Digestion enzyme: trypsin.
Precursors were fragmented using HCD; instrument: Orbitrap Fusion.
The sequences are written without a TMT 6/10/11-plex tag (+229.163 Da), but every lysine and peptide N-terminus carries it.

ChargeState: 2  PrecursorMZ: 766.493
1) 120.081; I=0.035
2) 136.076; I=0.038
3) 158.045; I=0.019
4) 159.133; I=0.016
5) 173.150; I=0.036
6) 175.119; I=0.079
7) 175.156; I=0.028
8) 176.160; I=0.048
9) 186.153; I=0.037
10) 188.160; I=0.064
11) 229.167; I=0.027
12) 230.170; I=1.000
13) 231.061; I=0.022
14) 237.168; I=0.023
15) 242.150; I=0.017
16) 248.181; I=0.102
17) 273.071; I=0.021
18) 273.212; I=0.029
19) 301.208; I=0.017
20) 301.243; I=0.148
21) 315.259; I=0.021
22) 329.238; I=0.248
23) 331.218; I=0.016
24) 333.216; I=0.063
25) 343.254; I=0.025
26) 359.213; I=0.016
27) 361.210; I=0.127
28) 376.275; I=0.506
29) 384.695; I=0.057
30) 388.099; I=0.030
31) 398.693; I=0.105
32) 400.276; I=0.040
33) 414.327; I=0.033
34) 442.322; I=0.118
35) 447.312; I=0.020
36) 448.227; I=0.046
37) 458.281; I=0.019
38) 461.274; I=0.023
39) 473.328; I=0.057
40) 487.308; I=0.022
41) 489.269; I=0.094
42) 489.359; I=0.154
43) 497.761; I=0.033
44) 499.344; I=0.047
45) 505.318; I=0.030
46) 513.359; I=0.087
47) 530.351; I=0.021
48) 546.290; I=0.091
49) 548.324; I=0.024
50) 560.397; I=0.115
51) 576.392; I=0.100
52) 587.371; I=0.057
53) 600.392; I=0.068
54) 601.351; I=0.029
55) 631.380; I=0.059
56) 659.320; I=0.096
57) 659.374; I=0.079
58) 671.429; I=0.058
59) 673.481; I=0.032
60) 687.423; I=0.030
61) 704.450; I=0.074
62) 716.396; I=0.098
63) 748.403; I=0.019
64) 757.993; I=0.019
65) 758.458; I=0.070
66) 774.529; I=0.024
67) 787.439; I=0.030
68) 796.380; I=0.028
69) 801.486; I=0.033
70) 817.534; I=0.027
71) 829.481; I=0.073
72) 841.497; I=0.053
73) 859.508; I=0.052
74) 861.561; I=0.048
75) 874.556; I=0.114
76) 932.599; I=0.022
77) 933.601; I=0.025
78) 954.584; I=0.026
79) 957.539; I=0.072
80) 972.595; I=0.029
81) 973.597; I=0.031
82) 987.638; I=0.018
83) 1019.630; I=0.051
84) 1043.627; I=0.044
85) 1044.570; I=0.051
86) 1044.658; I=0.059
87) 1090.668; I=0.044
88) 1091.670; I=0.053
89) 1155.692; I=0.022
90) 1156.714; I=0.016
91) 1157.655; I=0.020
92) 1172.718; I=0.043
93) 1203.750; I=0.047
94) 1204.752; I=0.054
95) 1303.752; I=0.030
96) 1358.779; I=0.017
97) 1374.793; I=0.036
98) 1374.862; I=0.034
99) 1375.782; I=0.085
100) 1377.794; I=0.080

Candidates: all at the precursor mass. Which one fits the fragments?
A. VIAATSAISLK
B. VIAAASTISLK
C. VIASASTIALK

The answer is VIASASTIALK, option C.

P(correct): 99%
Peak identities:
y1: 376.28
y2: 489.36
y3: 560.40
y4: 673.48
y5: 774.53
y6: 861.56
y7: 932.60
y8: 1019.63
y9: 1090.67
y10: 1203.75
b1: 329.24
b2: 442.32
b3: 513.36
b4: 600.39
b5: 671.43
b6: 758.46
b7: 859.51
b8: 972.60
b9: 1043.63
b10: 1156.71
b7-H2O: 841.50
b8-H2O: 954.58
a1: 301.24
a2: 414.33
whole tag: 230.17
y7 isotope: 933.60
b8 isotope: 973.60
y9 isotope: 1091.67
y10 isotope: 1204.75
Likely co-fragmented peptide: MQGLGLQSLK (2+, m/z 766.97): b2 489.27, b3 546.29, y3 576.39, b4 659.37, y4 704.45, b5 716.40, y5 817.53, b6 829.48, y6 874.56, b7 957.54, y7 987.64, b8 1044.57, y8 1044.66, b9 1157.66, y9 1172.72